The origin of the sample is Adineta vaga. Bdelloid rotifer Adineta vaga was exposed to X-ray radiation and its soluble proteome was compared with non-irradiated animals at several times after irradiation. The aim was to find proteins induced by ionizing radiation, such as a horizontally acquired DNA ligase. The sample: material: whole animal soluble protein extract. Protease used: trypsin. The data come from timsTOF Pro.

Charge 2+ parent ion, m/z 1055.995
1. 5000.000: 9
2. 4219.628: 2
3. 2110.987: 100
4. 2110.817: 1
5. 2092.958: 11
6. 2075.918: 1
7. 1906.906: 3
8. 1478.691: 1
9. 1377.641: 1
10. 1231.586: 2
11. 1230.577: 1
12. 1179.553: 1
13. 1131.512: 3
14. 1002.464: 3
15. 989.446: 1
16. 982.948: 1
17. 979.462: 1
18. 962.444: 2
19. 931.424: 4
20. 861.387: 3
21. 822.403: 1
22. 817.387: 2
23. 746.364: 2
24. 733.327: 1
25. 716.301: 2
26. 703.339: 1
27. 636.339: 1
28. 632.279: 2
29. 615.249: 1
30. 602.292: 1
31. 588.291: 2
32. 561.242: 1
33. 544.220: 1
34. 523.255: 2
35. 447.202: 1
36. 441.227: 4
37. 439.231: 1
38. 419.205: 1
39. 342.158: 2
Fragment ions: 342.158: b3, 441.227: b4, 523.255: y5, 588.291: b5, 636.339: y6, 746.364: b7, 822.403: y8, 861.387: b8, 982.948: b20^2+, 989.446: b10, 1179.553: y12, 1906.906: y19, 2110.987: prec
Leading candidate: FGHVFSADAGNSVGEISGMTK
ID confidence: high
Modified residues: none; Formula: C91H139N25O31S; Bonds covered: 12 of 20; Neutral mass: 2109.975 Da; Order not fixed by the main ion series: F1-G2, S6-A7, N11-V13, G14-E15, S17-T20
Likely co-fragmented peptide: ANNFNATFVEANNTYYTR, 2+, precursor 1055.49. Ions: 439.231: y3, 447.202: b4, 561.242: b5, 602.292: y4, 632.279: b6, 703.339: y5, 733.327: b7, 817.387: y6, 931.424: y7, 979.462: b9, 1002.464: y8, 1131.512: y9, 1230.577: y10, 1377.641: y11, 1478.691: y12